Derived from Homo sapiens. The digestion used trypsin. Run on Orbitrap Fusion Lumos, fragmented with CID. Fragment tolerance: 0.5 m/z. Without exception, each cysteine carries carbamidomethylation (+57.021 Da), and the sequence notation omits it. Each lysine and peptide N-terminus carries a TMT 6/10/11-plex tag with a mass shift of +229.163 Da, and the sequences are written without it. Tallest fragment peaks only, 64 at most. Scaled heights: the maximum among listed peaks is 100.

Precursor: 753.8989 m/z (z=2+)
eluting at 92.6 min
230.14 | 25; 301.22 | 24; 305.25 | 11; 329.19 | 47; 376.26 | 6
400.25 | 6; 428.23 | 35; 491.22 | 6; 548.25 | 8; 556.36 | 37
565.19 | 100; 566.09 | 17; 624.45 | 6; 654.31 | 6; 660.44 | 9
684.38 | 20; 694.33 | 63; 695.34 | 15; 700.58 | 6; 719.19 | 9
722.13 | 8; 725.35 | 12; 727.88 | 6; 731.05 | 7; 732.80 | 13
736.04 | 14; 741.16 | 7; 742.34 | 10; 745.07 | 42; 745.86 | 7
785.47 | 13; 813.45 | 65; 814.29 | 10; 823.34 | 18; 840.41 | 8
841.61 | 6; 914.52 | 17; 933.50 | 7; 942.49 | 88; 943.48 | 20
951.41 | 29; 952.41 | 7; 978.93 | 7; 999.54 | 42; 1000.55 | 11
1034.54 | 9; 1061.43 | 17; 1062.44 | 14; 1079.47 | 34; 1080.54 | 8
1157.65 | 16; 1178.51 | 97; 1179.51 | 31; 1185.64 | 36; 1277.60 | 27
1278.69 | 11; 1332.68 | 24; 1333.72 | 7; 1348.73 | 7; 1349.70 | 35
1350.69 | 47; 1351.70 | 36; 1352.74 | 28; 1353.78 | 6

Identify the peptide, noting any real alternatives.
VVQQEEGWFR, 0.99

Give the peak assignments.
m/z 565.19: y(4)
m/z 694.33: y(5) +E
m/z 823.34: y(6) +E
m/z 951.41: y(7) +Q
m/z 1079.47: y(8) +Q
m/z 1178.51: y(9) +V
m/z 329.19: b(1) +V
m/z 428.23: b(2) +V
m/z 556.36: b(3) +Q
m/z 684.38: b(4) +Q
m/z 813.45: b(5) +E
m/z 942.49: b(6) +E
m/z 999.54: b(7) +G
m/z 1185.64: b(8) +W
m/z 1332.68: b(9) +F
m/z 491.22: y(3)-NH3
m/z 548.25: y(4)-NH3
m/z 933.50: y(7)-H2O
m/z 1061.43: y(8)-H2O
m/z 301.22: a(1)
m/z 400.25: a(2)
m/z 785.47: a(5)
m/z 914.52: a(6)
m/z 745.07: p-H2O 2+
m/z 566.09: y(4) isotope
m/z 695.34: y(5) isotope
m/z 814.29: b(5) isotope
m/z 943.48: b(6) isotope
m/z 952.41: y(7) isotope
m/z 1000.55: b(7) isotope
m/z 1080.54: y(8) isotope
m/z 1179.51: y(9) isotope
m/z 1333.72: b(9) isotope